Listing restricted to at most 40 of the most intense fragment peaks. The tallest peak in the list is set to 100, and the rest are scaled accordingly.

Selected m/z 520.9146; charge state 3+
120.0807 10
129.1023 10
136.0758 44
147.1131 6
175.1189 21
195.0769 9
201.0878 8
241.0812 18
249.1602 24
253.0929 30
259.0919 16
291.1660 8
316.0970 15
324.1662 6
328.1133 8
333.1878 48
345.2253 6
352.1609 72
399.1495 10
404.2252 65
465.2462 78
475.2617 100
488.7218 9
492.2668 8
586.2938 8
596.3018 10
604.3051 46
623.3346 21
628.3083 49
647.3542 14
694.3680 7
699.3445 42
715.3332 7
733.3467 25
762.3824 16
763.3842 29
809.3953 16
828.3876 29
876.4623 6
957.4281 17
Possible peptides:
1. (+27.99)-SHVIYAEEEAAGTR, probability 60%
2. S(+27.99)HVIYAEEEAAGTR, probability 25%
Neutral mass: 1559.722 Da
What each peak is for the leading candidate:
120.0807 10 unknown
129.1023 10 unknown
136.0758 44 Y immonium
147.1131 6 unknown
175.1189 21 y1+
195.0769 9 unknown
201.0878 8 internal AE
241.0812 18 internal EE-H2O
249.1602 24 unknown
253.0929 30 b2+
259.0919 16 internal EE
291.1660 8 unknown
316.0970 15 unknown
324.1662 6 a3+
328.1133 8 unknown
333.1878 48 y3+
345.2253 6 unknown
352.1609 72 b3+
399.1495 10 unknown
404.2252 65 y4+
465.2462 78 b4+
475.2617 100 y5+
488.7218 9 unknown
492.2668 8 unknown
586.2938 8 y6-H2O+
596.3018 10 unknown
604.3051 46 y6+
623.3346 21 unknown
628.3083 49 b5+
647.3542 14 unknown
694.3680 7 unknown
699.3445 42 b6+
715.3332 7 y7-H2O+
733.3467 25 y7+
762.3824 16 unknown
763.3842 29 unknown
809.3953 16 unknown
828.3876 29 b7+
876.4623 6 unknown
957.4281 17 b8+

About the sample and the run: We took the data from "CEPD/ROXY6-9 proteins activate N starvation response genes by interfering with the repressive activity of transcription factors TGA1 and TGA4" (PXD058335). Sample organism: Arabidopsis thaliana. Sample conditions: strain: Col-0; material: root; treatment: biotin 150 µM, 1 h; extract: streptavidin pull-down of biotinylated proteins. Proteolysis was carried out with trypsin. The spectra were recorded on Q Exactive HF. Note that fragments of known charge are reported as if singly charged.